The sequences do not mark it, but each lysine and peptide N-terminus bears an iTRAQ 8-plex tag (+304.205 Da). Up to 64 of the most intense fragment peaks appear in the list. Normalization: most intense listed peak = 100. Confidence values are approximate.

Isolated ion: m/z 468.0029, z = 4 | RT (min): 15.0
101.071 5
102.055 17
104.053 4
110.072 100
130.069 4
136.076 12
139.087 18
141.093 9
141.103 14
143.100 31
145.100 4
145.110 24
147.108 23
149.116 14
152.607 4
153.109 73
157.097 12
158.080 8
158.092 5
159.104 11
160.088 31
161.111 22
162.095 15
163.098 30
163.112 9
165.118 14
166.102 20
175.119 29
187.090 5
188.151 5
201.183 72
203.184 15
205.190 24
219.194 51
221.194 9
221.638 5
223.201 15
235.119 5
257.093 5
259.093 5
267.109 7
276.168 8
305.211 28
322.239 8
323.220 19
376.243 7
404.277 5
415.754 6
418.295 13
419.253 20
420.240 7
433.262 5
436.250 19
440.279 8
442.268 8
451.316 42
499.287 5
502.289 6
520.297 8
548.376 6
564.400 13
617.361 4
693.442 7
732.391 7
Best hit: NTEFNEHELK [confident]
Modified residues: only the fixed ones | Mass error: -3.4 ppm | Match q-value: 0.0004 | Order not fixed by the main ion series: E3-E6
Marked peaks: 102.055 (imm E), 110.072 (imm H), 305.211 (cleaved tag), 415.754 (y4^2+), 419.253 (b1), 451.316 (y1), 502.289 (b2-18), 520.297 (b2), 564.400 (y2), 693.442 (y3)

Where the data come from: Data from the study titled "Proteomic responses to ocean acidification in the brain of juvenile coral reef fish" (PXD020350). This one is from Acanthochromis polyacanthus. Conditions of this sample: material: whole brain; time: juvenile, 5 weeks old; extract: protein, tryptic peptides, SCX fractionated; mixed channels: control and elevated CO2 (short-term, long-term, inter-generational) for sensitive and tolerant parental phenotypes. For digestion, trypsin was used. Spectrometer: Q Exactive HF.